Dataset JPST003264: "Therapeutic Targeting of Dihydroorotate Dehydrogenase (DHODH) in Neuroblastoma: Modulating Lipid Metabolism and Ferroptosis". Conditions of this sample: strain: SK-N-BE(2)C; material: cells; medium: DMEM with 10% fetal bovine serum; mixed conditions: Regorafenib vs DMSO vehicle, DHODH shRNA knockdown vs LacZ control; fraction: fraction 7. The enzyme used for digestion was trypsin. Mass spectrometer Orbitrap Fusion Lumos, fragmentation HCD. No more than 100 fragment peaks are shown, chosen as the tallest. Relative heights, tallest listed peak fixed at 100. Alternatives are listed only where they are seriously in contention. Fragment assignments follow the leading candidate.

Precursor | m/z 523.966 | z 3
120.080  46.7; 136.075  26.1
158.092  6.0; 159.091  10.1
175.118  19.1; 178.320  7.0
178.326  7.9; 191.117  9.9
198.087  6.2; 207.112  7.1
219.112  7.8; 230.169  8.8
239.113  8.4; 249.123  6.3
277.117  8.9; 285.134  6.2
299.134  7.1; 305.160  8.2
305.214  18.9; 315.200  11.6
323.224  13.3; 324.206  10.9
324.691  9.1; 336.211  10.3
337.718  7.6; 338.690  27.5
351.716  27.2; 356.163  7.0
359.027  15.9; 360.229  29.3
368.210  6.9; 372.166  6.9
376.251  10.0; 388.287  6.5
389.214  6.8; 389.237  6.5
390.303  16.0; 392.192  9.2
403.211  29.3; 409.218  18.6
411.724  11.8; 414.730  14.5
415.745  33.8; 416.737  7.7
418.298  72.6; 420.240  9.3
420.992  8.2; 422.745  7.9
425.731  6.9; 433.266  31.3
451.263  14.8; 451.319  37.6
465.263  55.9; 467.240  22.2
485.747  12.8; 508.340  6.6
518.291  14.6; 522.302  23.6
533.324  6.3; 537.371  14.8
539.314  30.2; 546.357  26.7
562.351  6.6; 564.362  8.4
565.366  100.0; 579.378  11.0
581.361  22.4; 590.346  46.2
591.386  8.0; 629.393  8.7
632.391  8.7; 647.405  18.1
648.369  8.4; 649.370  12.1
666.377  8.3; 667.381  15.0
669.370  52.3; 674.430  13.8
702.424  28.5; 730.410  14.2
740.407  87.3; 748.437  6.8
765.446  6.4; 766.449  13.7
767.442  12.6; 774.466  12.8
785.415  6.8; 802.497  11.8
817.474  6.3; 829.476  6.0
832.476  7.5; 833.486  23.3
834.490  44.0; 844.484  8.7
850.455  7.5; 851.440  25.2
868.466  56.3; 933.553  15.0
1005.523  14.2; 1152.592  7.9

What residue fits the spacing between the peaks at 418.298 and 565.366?
The step is 147.068; phenylalanine (F) has residue mass 147.068 and matches it.

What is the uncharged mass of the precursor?
Multiplying (m/z − 1.00728) by 3 gives a neutral mass of 1568.876 Da.

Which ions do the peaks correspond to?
[(175.118, "y1 +R"), (409.218, "y3 +SF"), (522.302, "y4 +I"), (669.370, "y5 +F"), (740.407, "y6 +A"), (868.466, "y7 +Q"), (1005.523, "y8 +H"), (1152.592, "y9 +F"), (418.298, "b1 +[+304.2071]-L"), (565.366, "b2 +F"), (702.424, "b3 +H"), (351.716, "b3^2"), (415.745, "b4^2 +Q"), (451.263, "b5^2 +A"), (158.092, "y1-NH3"), (305.160, "y2-NH3"), (392.192, "y3-NH3"), (850.455, "y7-H2O"), (851.440, "y7-NH3"), (425.731, "y7-H2O^2"), (390.303, "a1"), (537.371, "a2"), (674.430, "a3"), (518.291, "precursor-NH3^3"), (191.117, "int. AF-CO"), (219.112, "int. AF"), (285.134, "int. FH"), (120.080, "imm. F"), (305.214, "tag ion")]

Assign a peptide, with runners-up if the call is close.
- [+304.2071]-LFHQAFISFR	0.99

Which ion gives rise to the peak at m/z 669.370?
mz=669.370; ion=y5; description=the last 5 residues (FISFR), charge 1+

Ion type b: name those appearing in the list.
b1, b2, b3, b4 and b5.